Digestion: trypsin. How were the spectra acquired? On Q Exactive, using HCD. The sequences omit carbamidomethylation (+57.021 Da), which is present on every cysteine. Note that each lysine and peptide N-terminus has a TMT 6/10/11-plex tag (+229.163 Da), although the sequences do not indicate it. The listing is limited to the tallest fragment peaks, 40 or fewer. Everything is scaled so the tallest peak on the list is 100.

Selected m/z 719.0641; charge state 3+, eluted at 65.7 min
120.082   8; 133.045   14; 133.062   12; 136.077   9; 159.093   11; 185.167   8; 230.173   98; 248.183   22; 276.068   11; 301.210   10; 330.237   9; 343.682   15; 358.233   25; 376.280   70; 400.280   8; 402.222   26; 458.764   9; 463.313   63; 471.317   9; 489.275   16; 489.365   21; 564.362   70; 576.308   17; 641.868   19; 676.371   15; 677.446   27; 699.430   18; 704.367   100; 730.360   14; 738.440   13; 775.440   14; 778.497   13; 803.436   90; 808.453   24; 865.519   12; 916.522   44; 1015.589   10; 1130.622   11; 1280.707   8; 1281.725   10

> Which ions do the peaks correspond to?
376.280 = y1; 463.313 = y2; 564.362 = y3; 677.446 = y4; 778.497 = y5; 301.210 = b1; 489.275 = b3; 576.308 = b4; 704.367 = b5; 803.436 = b6; 916.522 = b7; 1015.589 = b8; 1130.622 = b9; 676.371 = a5; 775.440 = a6; 276.068 = internal DC; 133.045 = imm(C(cam)); 230.173 = intact tag

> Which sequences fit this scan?
AMGSQVLVDCSTLTSK - 98%

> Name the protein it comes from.
Tumor-associated calcium signal transducer 2 (Tacstd2, Q8BGV3, Mus musculus), residues 51 to 66.

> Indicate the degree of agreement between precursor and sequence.
+12.7 ppm, based on a calculated m/z of 719.0550.

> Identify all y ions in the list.
y1, y2, y3, y4 and y5.